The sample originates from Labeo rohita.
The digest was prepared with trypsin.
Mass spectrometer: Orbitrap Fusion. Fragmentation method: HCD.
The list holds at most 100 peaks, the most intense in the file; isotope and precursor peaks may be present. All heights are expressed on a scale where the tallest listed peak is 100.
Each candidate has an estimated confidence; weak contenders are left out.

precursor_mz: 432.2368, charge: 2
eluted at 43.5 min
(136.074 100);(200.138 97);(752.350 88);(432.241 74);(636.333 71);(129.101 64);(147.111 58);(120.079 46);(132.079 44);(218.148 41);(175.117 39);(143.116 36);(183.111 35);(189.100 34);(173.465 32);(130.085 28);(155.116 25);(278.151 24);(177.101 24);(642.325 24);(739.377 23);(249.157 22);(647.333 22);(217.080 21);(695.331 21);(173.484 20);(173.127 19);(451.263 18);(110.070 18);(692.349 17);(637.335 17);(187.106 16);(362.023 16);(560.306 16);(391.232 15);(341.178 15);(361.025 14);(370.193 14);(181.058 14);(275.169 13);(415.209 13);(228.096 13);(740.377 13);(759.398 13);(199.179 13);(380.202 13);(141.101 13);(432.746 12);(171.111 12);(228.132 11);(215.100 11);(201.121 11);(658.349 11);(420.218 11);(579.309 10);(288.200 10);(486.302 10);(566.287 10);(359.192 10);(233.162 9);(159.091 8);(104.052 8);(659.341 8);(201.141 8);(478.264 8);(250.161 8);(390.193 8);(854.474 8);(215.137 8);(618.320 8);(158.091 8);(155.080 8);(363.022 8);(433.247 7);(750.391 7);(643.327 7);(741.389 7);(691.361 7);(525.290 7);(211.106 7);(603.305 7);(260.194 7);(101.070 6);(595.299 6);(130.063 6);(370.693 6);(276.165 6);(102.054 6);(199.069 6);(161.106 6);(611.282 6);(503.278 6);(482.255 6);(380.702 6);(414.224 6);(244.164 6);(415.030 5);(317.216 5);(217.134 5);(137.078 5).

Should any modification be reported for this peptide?
No, none to report.

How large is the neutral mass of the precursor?
The value is 862.459 Da, the product of (m/z − 1.00728) and 2.

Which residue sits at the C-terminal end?
It is lysine (K).

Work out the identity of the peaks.
147.111 → y1 +K
278.151 → y2 +M
391.232 → y3 +L
478.264 → y4 +S
579.309 → y5 +T
636.333 → y6 +G
228.132 → b2 +NL
129.101 → y1-H2O
130.085 → y1-NH3
618.320 → y6-H2O
211.106 → b2-NH3
200.138 → a2
104.052 → Imm-M
201.141 → a2 isotope
637.335 → y6 isotope

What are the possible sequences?
NLGTSLMK, almost certain, 99%

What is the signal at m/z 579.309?
m/z 579.309, ion y5, the last 5 residues (TSLMK), charge 1+.

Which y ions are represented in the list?
y1, y2, y3, y4, y5 and y6.

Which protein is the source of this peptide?
Integrin beta (ROHU_036663, A0A498MQ19), residues 1126 to 1133 (shared; other genes: 2).

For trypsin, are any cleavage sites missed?
It has none.